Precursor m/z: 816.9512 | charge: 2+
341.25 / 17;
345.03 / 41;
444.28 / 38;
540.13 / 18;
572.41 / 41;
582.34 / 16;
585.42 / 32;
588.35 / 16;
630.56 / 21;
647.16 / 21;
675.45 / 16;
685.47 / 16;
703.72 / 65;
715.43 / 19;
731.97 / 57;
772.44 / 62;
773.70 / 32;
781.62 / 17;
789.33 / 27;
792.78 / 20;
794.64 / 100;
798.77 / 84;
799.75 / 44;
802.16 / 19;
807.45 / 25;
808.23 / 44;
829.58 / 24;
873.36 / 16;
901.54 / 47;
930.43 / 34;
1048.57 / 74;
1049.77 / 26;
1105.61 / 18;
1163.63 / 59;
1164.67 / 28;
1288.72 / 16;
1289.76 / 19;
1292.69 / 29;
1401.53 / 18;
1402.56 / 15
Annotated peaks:
| m/z | ion |
|---|---|
| 345.03 | y3 +IGR |
| 444.28 | y4 +V |
| 572.41 | y5 +K |
| 685.47 | y6 +L |
| 772.44 | y7 +S |
| 901.54 | y8 +E |
| 1048.57 | y9 +F |
| 1163.63 | y10 +D |
| 582.34 | y10(2+) |
| 1292.69 | y11 +E |
| 647.16 | y11(2+) |
| 703.72 | y12(2+) +L |
| 731.97 | y13(2+) +G |
| 341.25 | b3 +(+57.02)-LGL |
| 585.42 | b5 +ED |
| 1288.72 | b11 |
| 930.43 | b8-18 |
| 808.23 | prec-18(2+) |
| 1049.77 | y9+i |
| 1164.67 | y10+i |
Putative peptide: (+57.02)-LGLEDFESLKVIGR
Conf.: 0.70

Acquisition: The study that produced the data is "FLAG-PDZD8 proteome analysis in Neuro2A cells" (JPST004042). Biological source: Mus musculus. Recorded for this sample: strain: Neuro2A; material: cells; extract: anti-FLAG immunoprecipitate, SDS-PAGE separated. Protease for the digest: trypsin. Mass spectrometer used: LTQ Orbitrap. Fragment tolerance: 0.5 m/z.